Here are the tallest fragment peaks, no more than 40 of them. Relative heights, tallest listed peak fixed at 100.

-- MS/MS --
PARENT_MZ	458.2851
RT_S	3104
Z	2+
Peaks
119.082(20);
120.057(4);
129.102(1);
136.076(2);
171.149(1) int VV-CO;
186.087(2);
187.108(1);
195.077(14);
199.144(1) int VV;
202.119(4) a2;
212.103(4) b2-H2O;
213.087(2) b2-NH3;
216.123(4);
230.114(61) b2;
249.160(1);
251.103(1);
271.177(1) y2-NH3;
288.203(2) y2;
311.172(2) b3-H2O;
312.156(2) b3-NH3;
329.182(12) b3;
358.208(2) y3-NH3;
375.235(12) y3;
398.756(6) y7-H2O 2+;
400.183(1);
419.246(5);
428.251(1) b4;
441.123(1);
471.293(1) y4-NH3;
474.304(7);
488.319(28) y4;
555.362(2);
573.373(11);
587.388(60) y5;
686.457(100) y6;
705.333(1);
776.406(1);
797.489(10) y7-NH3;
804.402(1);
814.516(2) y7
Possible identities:
  TQVVISRI, probability 99%
Modifications: none
Mass error: +0.8 ppm
Matched intensity: 79%
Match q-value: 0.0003
Observed mass: 914.556 Da
Order not fixed by the main ion series: R7-I8

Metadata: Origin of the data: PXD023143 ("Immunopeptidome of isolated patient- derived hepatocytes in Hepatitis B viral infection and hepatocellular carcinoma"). Sample origin: Homo sapiens. Recorded for this sample: extract: HLA-I bound peptides (immunoprecipitation). These peptides were analyzed without prior protease digestion. MS/MS on Orbitrap Fusion Lumos, fragmentation by HCD.